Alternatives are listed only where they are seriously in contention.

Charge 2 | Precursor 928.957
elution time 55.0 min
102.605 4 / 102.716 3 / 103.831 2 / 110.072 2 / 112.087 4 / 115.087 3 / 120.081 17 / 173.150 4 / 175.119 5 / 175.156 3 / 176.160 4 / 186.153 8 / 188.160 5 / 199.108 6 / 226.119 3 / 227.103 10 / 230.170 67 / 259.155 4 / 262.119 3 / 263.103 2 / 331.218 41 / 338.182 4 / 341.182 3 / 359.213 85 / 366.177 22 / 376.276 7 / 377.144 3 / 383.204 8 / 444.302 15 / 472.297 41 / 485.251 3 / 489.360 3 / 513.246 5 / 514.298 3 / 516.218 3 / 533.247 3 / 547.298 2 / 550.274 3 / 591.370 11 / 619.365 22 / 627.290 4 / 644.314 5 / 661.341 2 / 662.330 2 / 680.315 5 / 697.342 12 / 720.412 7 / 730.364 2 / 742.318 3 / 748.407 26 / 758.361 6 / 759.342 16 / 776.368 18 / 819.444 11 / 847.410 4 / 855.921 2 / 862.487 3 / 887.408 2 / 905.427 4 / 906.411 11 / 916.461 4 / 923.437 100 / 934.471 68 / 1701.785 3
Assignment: (tmt)-ELFEADPERFNNF (probable, 85%); (tmt)-ELFEADPEFRNNF (unlikely, 10%)
The order of two neighbouring residues is in doubt.
Theoretical neutral mass: 1855.8944 Da; Bonds covered: 7 of 12; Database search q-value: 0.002; Neutral mass: 1855.899 Da; Termini: one end was not made by the enzyme; Order taken from the database: P7-E8, R9-F13
Interpreted peaks (best match):
102.605 4 ? / 102.716 3 ? / 103.831 2 ? / 110.072 2 ? / 112.087 4 Imm-R-17 / 115.087 3 ? / 120.081 17 Imm-F / 173.150 4 ? / 175.119 5 ? / 175.156 3 ? / 176.160 4 ? / 186.153 8 ? / 188.160 5 ? / 199.108 6 internal PE-28 / 226.119 3 ? / 227.103 10 internal PE / 230.170 67 tag ion / 259.155 4 ? / 262.119 3 y2-18 / 263.103 2 y2-17 / 331.218 41 a1 / 338.182 4 ? / 341.182 3 ? / 359.213 85 b1 / 366.177 22 ? / 376.276 7 ? / 377.144 3 y3-17 / 383.204 8 internal PER / 444.302 15 a2 / 472.297 41 b2 / 485.251 3 ? / 489.360 3 ? / 513.246 5 ? / 514.298 3 ? / 516.218 3 ? / 533.247 3 ? / 547.298 2 ? / 550.274 3 ? / 591.370 11 a3 / 619.365 22 b3 / 627.290 4 ? / 644.314 5 internal PERFN / 661.341 2 ? / 662.330 2 ? / 680.315 5 y5-17 / 697.342 12 y5 / 720.412 7 a4 / 730.364 2 ? / 742.318 3 ? / 748.407 26 b4 / 758.361 6 internal PERFNN / 759.342 16 ? / 776.368 18 ? / 819.444 11 b5 / 847.410 4 ? / 855.921 2 ? / 862.487 3 ? / 887.408 2 ? / 905.427 4 y7-18 / 906.411 11 y7-17 / 916.461 4 b6-18 / 923.437 100 y7 / 934.471 68 b6 / 1701.785 3 ?

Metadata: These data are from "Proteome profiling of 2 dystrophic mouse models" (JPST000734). Taxonomy: Mus musculus. Conditions of this sample: strain: C57BL/6 background; material: tibialis anterior muscle; health: mixed: healthy and Duchenne muscular dystrophy models; time: 16 weeks of age; multiplexed genotypes: wild type, mdx, mdx52 (3 mice each); fraction: IEF fraction 10. Proteins were subjected to digestion with trypsin. Instrument = Q Exactive; fragmentation = HCD.